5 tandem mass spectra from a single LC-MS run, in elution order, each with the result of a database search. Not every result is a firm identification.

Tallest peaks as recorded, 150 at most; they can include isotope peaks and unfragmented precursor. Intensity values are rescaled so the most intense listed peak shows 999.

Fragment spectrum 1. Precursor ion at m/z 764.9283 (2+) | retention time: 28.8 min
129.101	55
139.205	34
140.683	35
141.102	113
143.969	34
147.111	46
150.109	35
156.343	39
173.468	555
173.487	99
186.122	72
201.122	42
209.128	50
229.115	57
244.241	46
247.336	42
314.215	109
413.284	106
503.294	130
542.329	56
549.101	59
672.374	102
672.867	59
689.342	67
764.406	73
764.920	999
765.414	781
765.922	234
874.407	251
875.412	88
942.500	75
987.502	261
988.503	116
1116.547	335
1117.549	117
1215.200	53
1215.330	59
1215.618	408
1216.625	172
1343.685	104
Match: (cam)-KKVEGQLADLQSR (possible)
Fragment ions:
503.29	y4
689.34	y6
987.50	y9
1116.55	y10
1215.62	y11
672.37	y12++
186.12	b1
314.22	b2
413.28	b3
542.33	b4
764.92	p++
201.12	int(VE-CO)
229.12	int(VE)
988.50	y9 M+1
1117.55	y10 M+1
1216.63	y11 M+1

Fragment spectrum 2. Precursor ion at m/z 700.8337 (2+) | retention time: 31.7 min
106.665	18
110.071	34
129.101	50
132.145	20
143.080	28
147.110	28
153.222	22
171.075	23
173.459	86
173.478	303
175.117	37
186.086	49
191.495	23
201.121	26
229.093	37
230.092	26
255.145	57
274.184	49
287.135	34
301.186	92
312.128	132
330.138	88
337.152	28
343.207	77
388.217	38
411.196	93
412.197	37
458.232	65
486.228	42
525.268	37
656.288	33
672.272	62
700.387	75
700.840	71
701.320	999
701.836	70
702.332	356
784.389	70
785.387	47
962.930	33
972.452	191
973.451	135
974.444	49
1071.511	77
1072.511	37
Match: (carb)-GQTVGMGTTHSPGK (probable)
Modifications: carbamylation on the N-terminus
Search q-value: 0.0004
Order not fixed by the main ion series: G1-Q2, G7-T9, P12-G13
Fragment ions:
147.11	y1
301.19	y3
388.22	y4
525.27	y5
784.39	y8
972.45	y10
1071.51	y11
229.09	b2
330.14	b3
486.23	b5
129.10	y1-H2O
312.13	b3-H2O
411.20	b4-H2O
656.29	b7-H2O
458.23	a5
201.12	int(TV)
110.07	H immonium
412.20	b4-H2O M+1
785.39	y8 M+1
973.45	y10 M+1
1072.51	y11 M+1

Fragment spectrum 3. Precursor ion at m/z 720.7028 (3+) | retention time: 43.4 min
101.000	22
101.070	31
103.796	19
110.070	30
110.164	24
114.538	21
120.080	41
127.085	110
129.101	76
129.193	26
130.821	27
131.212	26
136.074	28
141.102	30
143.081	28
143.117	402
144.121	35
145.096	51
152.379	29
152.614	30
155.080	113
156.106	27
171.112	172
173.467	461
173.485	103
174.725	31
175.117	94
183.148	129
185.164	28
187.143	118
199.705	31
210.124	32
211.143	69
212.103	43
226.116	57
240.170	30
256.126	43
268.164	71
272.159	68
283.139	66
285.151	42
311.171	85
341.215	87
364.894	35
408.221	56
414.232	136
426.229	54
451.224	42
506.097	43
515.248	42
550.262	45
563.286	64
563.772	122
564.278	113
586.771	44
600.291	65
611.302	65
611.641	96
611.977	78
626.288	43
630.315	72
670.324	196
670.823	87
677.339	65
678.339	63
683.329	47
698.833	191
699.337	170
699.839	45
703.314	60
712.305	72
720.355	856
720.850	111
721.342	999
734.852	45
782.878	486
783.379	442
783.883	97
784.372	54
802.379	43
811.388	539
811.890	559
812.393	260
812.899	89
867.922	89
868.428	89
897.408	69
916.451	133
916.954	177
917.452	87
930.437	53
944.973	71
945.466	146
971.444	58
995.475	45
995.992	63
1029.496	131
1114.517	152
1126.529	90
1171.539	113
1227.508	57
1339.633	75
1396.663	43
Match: GLTGPIGPAGPAGP(ox)SGEKGEP(ox)GPK (possible)
Fragment ions:
414.23	y4
600.29	y6
1114.52	y11
1171.54	y12
1339.63	y14
670.32	y14++
1396.66	y15
698.83	y15++
782.88	y17++
811.39	y18++
867.92	y19++
916.45	y20++
944.97	y21++
630.32	y21+++
995.48	y22++
171.11	b2
272.16	b3
426.23	b5
930.44	b21++
129.10	y1-H2O
897.41	y9-NH3
802.38	y18-H2O++
311.17	b4-H2O
408.22	b5-H2O
143.12	a2
127.09	int(GP-CO)
155.08	int(GP)
183.15	int(PI-CO)
211.14	int(PI)
226.12	int(GPA)
256.13	int(TGP)
268.16	int(GPI)
283.14	int(GPAG)
451.22	int(PAGPAG)
144.12	a2 M+1
670.82	y14++ M+1
699.34	y15++ M+1
699.84	y15++ M+2
783.38	y17++ M+1
783.88	y17++ M+2
811.89	y18++ M+1
812.39	y18++ M+2
812.90	y18++ M+3
868.43	y19++ M+1
916.95	y20++ M+1
917.45	y20++ M+2

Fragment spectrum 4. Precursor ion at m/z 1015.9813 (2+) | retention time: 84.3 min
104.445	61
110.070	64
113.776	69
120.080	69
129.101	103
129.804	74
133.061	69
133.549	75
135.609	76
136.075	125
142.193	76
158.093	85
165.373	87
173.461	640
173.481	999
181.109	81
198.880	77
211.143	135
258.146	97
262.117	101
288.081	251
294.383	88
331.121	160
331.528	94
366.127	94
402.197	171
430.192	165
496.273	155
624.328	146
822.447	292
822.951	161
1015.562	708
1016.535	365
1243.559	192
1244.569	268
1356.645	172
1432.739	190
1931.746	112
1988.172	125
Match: TDNVMILGDFNADGAYVSK selected as M+1 (probable)
Modifications: none
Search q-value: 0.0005
From protein: Deoxyribonuclease (ROHU_015971, A0A498NLQ4)
Residues: 166-184
Order not fixed by the main ion series: T1-N3, M5-I6, G8-D13, G14-A15, Y16-K19
Fragment ions:
496.27	y4
624.33	y6
1243.56	y12
1356.65	y13
331.12	b3
430.19	b4
129.10	y1-H2O
402.20	a4
120.08	F immonium
136.08	Y immonium
1244.57	y12 M+1

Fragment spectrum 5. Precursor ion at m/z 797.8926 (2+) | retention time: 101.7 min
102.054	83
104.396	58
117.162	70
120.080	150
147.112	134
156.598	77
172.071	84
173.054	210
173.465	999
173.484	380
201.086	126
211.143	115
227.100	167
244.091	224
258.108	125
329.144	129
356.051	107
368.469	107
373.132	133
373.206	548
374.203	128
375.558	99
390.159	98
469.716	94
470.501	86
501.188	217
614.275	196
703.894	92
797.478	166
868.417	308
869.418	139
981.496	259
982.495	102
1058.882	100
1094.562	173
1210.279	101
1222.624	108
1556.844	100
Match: (carb)-EAEQLISNFFPEK (probable)
Modifications: carbamylation on the N-terminus
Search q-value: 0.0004
Order not fixed by the main ion series: S7-F10, P11-E12
Fragment ions:
147.11	y1
373.21	y3
868.42	y7
981.50	y8
1094.56	y9
1222.62	y10
173.05	b1
244.09	b2
373.13	b3
501.19	b4
614.28	b5
201.09	int(AE)
227.10	int(PE)
258.11	int(EQ)
329.14	int(AEQ)
102.05	E immonium
120.08	F immonium
869.42	y7 M+1
982.50	y8 M+1

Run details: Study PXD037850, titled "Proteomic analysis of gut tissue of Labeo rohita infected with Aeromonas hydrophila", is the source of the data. Sample species: Labeo rohita. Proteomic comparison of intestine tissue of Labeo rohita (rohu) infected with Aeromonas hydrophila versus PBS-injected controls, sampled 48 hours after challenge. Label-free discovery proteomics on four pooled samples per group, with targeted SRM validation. Protease for the digest: trypsin. Acquired on Orbitrap Fusion with HCD.